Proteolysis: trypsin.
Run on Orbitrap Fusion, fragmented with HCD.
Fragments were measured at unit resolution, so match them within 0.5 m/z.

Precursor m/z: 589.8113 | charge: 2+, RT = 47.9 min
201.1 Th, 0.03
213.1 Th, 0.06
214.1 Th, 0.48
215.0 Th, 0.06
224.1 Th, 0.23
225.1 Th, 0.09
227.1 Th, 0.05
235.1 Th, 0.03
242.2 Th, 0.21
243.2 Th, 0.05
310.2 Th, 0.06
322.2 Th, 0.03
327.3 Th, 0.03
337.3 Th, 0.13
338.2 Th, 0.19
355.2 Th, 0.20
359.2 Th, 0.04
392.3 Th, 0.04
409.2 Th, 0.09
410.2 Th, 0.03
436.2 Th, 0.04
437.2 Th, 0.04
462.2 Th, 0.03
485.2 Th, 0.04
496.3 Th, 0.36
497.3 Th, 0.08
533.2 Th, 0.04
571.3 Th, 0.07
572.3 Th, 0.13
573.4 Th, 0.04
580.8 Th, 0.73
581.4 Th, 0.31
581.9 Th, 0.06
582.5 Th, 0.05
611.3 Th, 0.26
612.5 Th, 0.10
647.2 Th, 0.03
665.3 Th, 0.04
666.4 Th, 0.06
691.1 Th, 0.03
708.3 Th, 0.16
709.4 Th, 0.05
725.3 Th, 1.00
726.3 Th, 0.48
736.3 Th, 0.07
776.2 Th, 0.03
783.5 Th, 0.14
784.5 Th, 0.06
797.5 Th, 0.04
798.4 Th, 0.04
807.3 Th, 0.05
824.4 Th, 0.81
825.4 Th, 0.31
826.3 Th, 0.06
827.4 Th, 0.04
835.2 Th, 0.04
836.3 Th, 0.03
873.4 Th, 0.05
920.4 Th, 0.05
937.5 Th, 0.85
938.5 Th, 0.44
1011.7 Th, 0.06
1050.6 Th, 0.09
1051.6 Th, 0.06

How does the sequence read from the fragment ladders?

Precursor m/z 589.8113 at 2+ works out to 1177.608 Da neutral mass.

In the y series, reading runs from the C-terminus and begins at water plus a proton (19.018):
y2 322.2: +303.2 = maybe F + R, or M(+15.99) + R; order not shown
y3 409.2: +87.0 = S
y4 496.3: +87.1 = S
y5 611.3: +115.0 = D
y6 725.3: +114.0 = N
y7 824.4: +99.1 = V
y8 937.5: +113.1 = L/I
y9 1050.6: +113.1 = L/I
Delta mass, final y ion to intact peptide (MH+): 128.0 = K/Q

In the b series, reading runs from the N-terminus and begins at a proton (1.007):
b2 242.2: +241.2 = maybe K/Q + L/I; order not shown
b3 355.2: +113.0 = L/I

So far the sequence reads (K/Q)LLVNDSS[303.2], with masses in place of the unread parts. L is written for L/I.

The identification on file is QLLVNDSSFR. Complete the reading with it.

303.2: FR, 303.170 by calculation
The whole peptide comes to 1177.609 Da, against 1177.608 measured.

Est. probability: 0.99
Interpreted peaks:
214.1 a2
224.1 b2-H2O
242.2 b2
322.2 y2
327.3 a3
337.3 b3-H2O
338.2 b3-NH3
355.2 b3
392.3 y3-NH3
409.2 y3
410.2 y3 iso1
496.3 y4
497.3 y4 iso1
580.8 parent-H2O²⁺
611.3 y5
612.5 y5 iso1
665.3 b6-H2O
666.4 b6-NH3
708.3 y6-NH3
709.4 y6-NH3 iso1
725.3 y6
726.3 y6 iso1
807.3 y7-NH3
824.4 y7
825.4 y7 iso1
920.4 y8-NH3
937.5 y8
938.5 y8 iso1
1050.6 y9
1051.6 y9 iso1